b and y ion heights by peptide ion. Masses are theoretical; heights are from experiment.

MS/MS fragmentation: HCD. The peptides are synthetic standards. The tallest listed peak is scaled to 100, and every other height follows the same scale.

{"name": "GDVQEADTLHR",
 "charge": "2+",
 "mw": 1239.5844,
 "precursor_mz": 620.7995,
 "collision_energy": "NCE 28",
 "peak_mz": [173.056, 175.119, 272.124, 312.178, 356.690, 400.183, 421.212, 425.262, 485.241, 526.310, 529.225, 534.775, 592.289, 600.262, 641.337, 712.374, 715.289, 816.337, 841.416, 929.421, 969.475, 1066.480, 1068.543],
 "y": [4, 18, 24, 19, 1, 12, 2, 10, 26, 28, 12, 40, 5, 6, 36, 78, 4, 3, 100, 2, 41, 7, 2],
 "assignment": ["b2", "y1", "b3", "y2", "y6++", "b4", "y7++", "y3", "y8++", "y4", "b5", "y9++", "y10++", "b6", "y5", "y6", "b7", "b8", "y7", "b9", "y8", "b10", "y9"]}

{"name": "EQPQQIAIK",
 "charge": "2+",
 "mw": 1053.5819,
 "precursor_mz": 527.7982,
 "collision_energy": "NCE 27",
 "peak_mz": [147.113, 258.108, 260.197, 331.234, 399.248, 444.318, 572.377, 797.488],
 "y": [12, 25, 4, 6, 100, 5, 6, 80],
 "assignment": ["y1", "b2", "y2", "y3", "y7++", "y4", "y5", "y7"]}

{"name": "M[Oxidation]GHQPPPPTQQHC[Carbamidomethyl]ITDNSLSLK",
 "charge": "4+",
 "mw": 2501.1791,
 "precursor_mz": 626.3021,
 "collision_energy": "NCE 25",
 "peak_mz": [147.113, 235.594, 284.121, 332.647, 342.123, 347.229, 381.174, 470.182, 567.234, 613.640, 645.991, 661.388, 664.287, 678.342, 772.380, 776.415, 785.722, 822.904, 871.431, 877.463, 919.957, 968.483, 1150.577],
 "y": [1, 2, 23, 75, 1, 2, 21, 16, 28, 5, 5, 5, 5, 8, 5, 2, 1, 12, 100, 6, 43, 2, 1],
 "assignment": ["y1", "b4++", "b5++", "b6++", "b3", "y3", "b7++", "b4", "b5", "y16+++", "y17+++", "y6", "b6", "y18+++", "y13++", "y7", "y21+++", "y14++", "y15++", "y8", "y16++", "y17++", "y10"]}

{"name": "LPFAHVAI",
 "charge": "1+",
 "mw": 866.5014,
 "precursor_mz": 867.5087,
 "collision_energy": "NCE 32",
 "peak_mz": [211.144, 358.213, 429.250, 439.266, 510.303, 566.309, 657.372, 665.377, 736.414, 754.425],
 "y": [12, 13, 28, 33, 15, 100, 4, 81, 36, 16],
 "assignment": ["b2", "b3", "b4", "y4", "y5", "b5", "y6", "b6", "b7", "y7"]}